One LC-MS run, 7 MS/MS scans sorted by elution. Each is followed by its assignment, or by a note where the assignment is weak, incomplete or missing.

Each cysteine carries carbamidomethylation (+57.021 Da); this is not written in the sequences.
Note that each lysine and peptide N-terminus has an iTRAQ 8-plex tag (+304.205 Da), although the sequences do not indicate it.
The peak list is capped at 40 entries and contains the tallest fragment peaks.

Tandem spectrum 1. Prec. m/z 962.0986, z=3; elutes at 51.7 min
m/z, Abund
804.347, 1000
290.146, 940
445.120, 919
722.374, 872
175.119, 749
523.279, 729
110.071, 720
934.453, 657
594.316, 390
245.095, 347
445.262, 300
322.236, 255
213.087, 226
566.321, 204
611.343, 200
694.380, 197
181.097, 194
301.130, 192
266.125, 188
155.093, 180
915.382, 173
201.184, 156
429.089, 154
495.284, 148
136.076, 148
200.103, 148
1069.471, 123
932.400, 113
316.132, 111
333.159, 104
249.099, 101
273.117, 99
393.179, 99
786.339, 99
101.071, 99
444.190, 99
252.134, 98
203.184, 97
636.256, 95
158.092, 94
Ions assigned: y1+ +R = 175.119, y2+ +D = 290.146, y6+ = 636.256, y8+ +PA = 804.347, y9+ +Q = 932.400, y10+ +H = 1069.471, b1+ +W(+31.99) = 523.279, b2+ +A = 594.316, b3+ +Q = 722.374, b5+ +PD = 934.453, y1-NH3+ = 158.092, y2-NH3+ = 273.117, y4-H2O+ = 444.190, y8-H2O+ = 786.339, y9-NH3+ = 915.382, a1+ = 495.284, a2+ = 566.321, a3+ = 694.380, int(AQ) = 200.103, int(PD) = 213.087, int(PM(+15.99)) = 245.095, int(HQ) = 266.125, int(YH) = 301.130, int(PM(+15.99)A) = 316.132, immonium Q = 101.071, immonium H = 110.071, immonium Y = 136.076
Possible sequences:
* W(+31.99)AQPDPM(+15.99)AQAGFYHQPASSGDDR: very weak
* W(+31.99)AQPDP(+15.99)MAQAGFYHQPASSGDDR: very weak
The peaks do not settle the modification site.
Neutral mass: 2883.274 Da

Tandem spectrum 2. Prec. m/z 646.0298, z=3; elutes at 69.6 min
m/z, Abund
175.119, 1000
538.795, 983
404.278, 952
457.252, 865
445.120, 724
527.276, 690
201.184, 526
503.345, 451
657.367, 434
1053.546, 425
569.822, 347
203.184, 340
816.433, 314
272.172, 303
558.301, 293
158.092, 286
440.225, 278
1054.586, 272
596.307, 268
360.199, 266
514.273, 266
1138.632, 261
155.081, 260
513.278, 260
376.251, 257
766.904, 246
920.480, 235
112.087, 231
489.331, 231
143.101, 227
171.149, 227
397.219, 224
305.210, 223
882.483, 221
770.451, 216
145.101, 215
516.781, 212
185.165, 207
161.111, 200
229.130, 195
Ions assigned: y1+ +R = 175.119, y4+ +GAG = 360.199, y5+ +P = 457.252, y5++ = 229.130, y6+ +T = 558.301, y7+ +V = 657.367, y8+ +L = 770.451, y12++ = 596.307, y15++ +VLE = 766.904, b1+ +V = 404.278, b2+ +V = 503.345, b5+ +LED(+21.98) = 882.483, b7+ +GN = 1053.546, y1-NH3+ = 158.092, y5-NH3+ = 440.225, int(PG) = 155.081, immonium R-NH3 = 112.087, tag ion = 305.210
Possible sequences:
* VVLEDGNLLVTPGAGR and a sodium ion in place of a proton (+21.982 Da), position not fixed by the fragments: strong
Neutral mass: 1935.068 Da

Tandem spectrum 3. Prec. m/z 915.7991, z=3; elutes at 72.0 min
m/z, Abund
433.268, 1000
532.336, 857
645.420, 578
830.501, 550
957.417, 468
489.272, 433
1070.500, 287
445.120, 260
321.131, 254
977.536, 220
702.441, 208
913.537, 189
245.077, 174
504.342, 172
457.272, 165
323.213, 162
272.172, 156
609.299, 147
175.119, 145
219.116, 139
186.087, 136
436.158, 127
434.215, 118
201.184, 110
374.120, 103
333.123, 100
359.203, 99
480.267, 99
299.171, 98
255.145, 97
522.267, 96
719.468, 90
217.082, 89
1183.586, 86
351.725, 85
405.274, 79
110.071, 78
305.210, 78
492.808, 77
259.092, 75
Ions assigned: y1+ +R = 175.119, y2+ +P = 272.172, y3+ +S = 359.203, y4+ +Y = 522.267, y5+ +S = 609.299, y9+ = 957.417, y10+ +L = 1070.500, y11+ +L = 1183.586, b1+ +Q = 433.268, b2+ +V = 532.336, b3+ +L = 645.420, b4+ +G = 702.441, b5+ +Q = 830.501, b6+ +M(+15.99) = 977.536, y2-NH3+ = 255.145, b6-CH4SO+ = 913.537, a1+ = 405.274, a2+ = 504.342, int(GQ) = 186.087, int(DE-CO) = 217.082, int(DE) = 245.077, int(EE) = 259.092, int(LGQ) = 299.171, int(GQM(+15.99)) = 333.123, int(DEE) = 374.120, immonium H = 110.071, tag ion = 305.210
Possible sequences:
* QVLGQM(+15.99)VIDEELLGD(-18.01)GHSYSPR: moderate
Neutral mass: 2744.375 Da

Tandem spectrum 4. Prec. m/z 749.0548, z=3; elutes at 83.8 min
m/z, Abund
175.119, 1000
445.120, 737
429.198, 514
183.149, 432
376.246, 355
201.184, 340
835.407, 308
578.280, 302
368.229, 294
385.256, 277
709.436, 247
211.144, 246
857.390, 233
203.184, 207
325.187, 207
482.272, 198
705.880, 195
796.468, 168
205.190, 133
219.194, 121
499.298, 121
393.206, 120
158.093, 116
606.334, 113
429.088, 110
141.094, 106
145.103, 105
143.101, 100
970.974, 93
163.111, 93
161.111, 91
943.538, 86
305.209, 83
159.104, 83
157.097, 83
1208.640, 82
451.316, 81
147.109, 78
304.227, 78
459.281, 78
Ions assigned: y1+ +R = 175.119, y3+ +PI = 385.256, y4+ +N = 499.298, y6+ +PL = 709.436, y7+ +S = 796.468, y8+ +F = 943.538, b1+ +A = 376.246, b3+ +TE = 606.334, b5+ +ND(+21.98) = 857.390, y1-NH3+ = 158.093, y3-NH3+ = 368.229, y4-NH3+ = 482.272, int(PLN) = 325.187, tag ion = 305.209
Possible sequences:
* ATENDIANFFSPLNPIR with a sodium ion in place of a proton (+21.982 Da); the site is not settled: strong
Neutral mass: 2244.143 Da

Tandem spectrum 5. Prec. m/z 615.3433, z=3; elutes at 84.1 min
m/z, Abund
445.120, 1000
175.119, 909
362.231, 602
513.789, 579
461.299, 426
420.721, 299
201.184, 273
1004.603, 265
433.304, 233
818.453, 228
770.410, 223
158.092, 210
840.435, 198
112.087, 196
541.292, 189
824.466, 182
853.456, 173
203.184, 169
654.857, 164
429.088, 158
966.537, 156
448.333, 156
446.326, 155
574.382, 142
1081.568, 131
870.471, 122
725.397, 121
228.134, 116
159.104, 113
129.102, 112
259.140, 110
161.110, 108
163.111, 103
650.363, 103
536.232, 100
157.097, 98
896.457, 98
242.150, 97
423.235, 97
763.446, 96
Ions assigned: y1+ +R = 175.119, y3+ +FT = 423.235, y5+ +NL = 650.363, y6+ +L = 763.446, y8+ +IQ = 1004.603, b1+ +G = 362.231, b2+ +V = 461.299, b3+ +L = 574.382, b4+ +E(+21.98) = 725.397, b5+ +D = 840.435, b7+ +IQ = 1081.568, y1-NH3+ = 158.092, y2-NH3+ = 259.140, a2+ = 433.304, int(LN) = 228.134, int(IQ) = 242.150, immonium R-NH3 = 112.087
Possible sequences:
* GVLEDIQLNLFTR and a sodium ion in place of a proton (+21.982 Da), position not fixed by the fragments: strong
Neutral mass: 1843.008 Da

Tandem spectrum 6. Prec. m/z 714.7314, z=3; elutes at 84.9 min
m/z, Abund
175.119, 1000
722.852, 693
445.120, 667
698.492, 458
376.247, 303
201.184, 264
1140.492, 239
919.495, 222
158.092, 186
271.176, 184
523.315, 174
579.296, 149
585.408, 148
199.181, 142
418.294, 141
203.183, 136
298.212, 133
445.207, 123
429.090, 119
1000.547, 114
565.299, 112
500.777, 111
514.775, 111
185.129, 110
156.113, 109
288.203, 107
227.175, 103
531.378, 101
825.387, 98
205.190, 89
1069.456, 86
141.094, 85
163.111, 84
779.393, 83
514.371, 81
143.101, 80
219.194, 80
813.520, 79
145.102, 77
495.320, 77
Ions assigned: y1+ +R = 175.119, y2+ +L = 288.203, y4+ +LL = 514.371, y5+ +A = 585.408, y6+ +I = 698.492, y7+ +D = 813.520, b1+ +A = 376.247, b2+ +F = 523.315, y1-NH3+ = 158.092, y2-NH3+ = 271.176, a2+ = 495.320, int(IAL) = 298.212
Possible sequences:
* AFLQGGQEATDIALLLR + a sodium ion in place of a proton (+21.982 Da) (site open): strong
Neutral mass: 2141.172 Da

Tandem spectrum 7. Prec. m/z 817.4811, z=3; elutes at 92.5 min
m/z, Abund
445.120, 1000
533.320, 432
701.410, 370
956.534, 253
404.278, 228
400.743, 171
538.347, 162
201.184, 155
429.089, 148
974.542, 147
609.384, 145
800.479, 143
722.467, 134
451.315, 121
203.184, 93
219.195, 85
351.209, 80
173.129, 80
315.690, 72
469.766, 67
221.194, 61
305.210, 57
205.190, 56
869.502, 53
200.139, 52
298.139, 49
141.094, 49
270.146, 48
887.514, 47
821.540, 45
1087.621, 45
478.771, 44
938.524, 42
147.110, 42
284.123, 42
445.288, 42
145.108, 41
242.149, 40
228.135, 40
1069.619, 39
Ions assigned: y1+ +K = 451.315, y2+ +S = 538.347, y3+ +A = 609.384, y4+ +L = 722.467, y5+ +V = 821.540, b1+ +V = 404.278, b2+ +E = 533.320, b4+ +PA = 701.410, b5+ +V = 800.479, b6+ +S = 887.514, b7+ +S = 974.542, b8+ +I = 1087.621, b6-H2O+ = 869.502, b7-H2O+ = 956.534, b8-H2O+ = 1069.619, int(QV-CO) = 200.139, int(QV) = 228.135, int(IQ) = 242.149, int(EPA) = 298.139, tag ion = 305.210
Possible sequences:
* VEPAVSSIVN(+0.98)SIQVLASK: moderate
* VEPAVSSIVNSIQ(+0.98)VLASK: very weak
Neutral mass: 2449.421 Da

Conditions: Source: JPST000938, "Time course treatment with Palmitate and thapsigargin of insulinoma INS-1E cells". The sample derives from Rattus rattus. Rat INS-1E insulinoma cells were treated with palmitate or thapsigargin over a time course (0, 4, 16, 24 h) in biological duplicate, each set labelled with iTRAQ 8-plex. The study maps the beta-cell proteome response to lipotoxicity and ER stress. The sample: material: INS-1E insulinoma cells; strain: INS-1E. Enzyme used for proteolysis: trypsin. MS2 spectra: HCD, acquired on LTQ Orbitrap Velos.